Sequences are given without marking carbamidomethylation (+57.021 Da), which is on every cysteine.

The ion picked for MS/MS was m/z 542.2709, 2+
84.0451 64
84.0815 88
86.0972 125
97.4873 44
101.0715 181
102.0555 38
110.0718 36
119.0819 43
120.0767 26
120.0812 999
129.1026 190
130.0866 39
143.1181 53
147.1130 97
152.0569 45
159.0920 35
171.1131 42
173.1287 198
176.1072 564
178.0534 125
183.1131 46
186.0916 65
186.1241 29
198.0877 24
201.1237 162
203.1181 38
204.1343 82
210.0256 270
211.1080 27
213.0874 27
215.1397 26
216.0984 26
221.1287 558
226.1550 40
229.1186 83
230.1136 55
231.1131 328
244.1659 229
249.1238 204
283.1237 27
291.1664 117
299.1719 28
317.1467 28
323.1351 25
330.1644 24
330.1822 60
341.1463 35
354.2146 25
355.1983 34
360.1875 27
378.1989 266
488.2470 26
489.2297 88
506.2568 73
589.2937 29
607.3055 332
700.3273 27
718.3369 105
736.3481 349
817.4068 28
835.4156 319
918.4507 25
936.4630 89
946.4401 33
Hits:
#1 FTVETQSSGK (confidence 99%)
Modified residues: none; Calculated mass: 1082.5244 Da; Error: +2.6 ppm; Cleavages seen: 9 of 9; Neutral mass: 1082.527 Da
Peaks accounted for:
84.0451 64 Imm-E-H2O
84.0815 88 Imm-K-NH3
86.0972 125 none
97.4873 44 none
101.0715 181 Imm-Q
102.0555 38 Imm-E
110.0718 36 none
119.0819 43 none
120.0767 26 none
120.0812 999 Imm-F
129.1026 190 y1-H2O
130.0866 39 y1-NH3
143.1181 53 none
147.1130 97 y1
152.0569 45 none
159.0920 35 none
171.1131 42 none
173.1287 198 int TV-CO
176.1072 564 none
178.0534 125 none
183.1131 46 int TV-H2O
186.0916 65 none
186.1241 29 y2-H2O
198.0877 24 int QS-H2O
201.1237 162 int TV
203.1181 38 none
204.1343 82 y2
210.0256 270 none
211.1080 27 int VE-H2O
213.0874 27 none
215.1397 26 none
216.0984 26 int QS
221.1287 558 a2
226.1550 40 none
229.1186 83 int VE
230.1136 55 int TQ
231.1131 328 b2-H2O
244.1659 229 none
249.1238 204 b2
283.1237 27 none
291.1664 117 y3
299.1719 28 none
317.1467 28 int TQS
323.1351 25 none
330.1644 24 int TVE
330.1822 60 b3-H2O
341.1463 35 none
354.2146 25 none
355.1983 34 none
360.1875 27 y4-H2O
378.1989 266 y4
488.2470 26 y5-H2O
489.2297 88 y5-NH3
506.2568 73 y5
589.2937 29 y6-H2O
607.3055 332 y6
700.3273 27 none
718.3369 105 y7-H2O
736.3481 349 y7
817.4068 28 y8-H2O
835.4156 319 y8
918.4507 25 y9-H2O
936.4630 89 y9
946.4401 33 none

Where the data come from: Recorded for this sample: organism: Montipora capitata; material: coral tissue and skeletal matrix. Protein cleavage by trypsin. Recorded with HCD fragmentation (instrument: Q Exactive).